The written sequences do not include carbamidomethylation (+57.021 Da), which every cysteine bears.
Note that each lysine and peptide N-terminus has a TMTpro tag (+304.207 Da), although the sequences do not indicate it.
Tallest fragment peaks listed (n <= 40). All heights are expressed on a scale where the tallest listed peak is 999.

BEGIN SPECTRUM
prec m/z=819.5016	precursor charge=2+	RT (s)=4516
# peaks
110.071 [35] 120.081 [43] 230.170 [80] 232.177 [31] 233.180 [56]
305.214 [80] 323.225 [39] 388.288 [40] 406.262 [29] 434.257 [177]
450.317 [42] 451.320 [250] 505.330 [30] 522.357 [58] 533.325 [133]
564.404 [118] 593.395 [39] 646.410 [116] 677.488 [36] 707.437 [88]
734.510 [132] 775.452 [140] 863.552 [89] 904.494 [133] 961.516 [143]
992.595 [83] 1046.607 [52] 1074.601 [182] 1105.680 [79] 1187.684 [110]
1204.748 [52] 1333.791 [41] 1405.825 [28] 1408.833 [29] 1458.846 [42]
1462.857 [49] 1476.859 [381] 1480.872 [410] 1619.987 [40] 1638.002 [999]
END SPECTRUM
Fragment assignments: {"451.320": "y1 +K", "564.404": "y2 +L", "677.488": "y3 +L", "734.510": "y4 +G", "863.552": "y5 +E", "992.595": "y6 +E", "1105.680": "y7 +L", "1204.748": "y8 +V", "434.257": "b1 +E", "533.325": "b2 +V", "646.410": "b3 +L", "775.452": "b4 +E", "904.494": "b5 +E", "961.516": "b6 +G", "1074.601": "b7 +L", "1187.684": "b8 +L", "406.262": "a1", "505.330": "a2", "1046.607": "a7", "1638.002": "precursor", "305.214": "intact tag"}
Best match: EVLEEGLLK
Probability: 0.99
Formula: C62[13C]14H130N12[15N]4O22 | Mass error: -0.6 ppm | Share of listed intensity explained: 67% | Backbone bonds with an ion: 8 of 8 | Precursor neutral mass: 1636.989 Da

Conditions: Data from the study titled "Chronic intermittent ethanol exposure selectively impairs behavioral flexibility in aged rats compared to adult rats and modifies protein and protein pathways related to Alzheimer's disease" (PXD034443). Taxon: Rattus norvegicus. Sample details: material: hippocampus; time: aged (70 weeks old at start); tmt mix: ethanol gavage and water gavage rats; fraction: 21. Digestion: trypsin. Instrument: Q Exactive HF.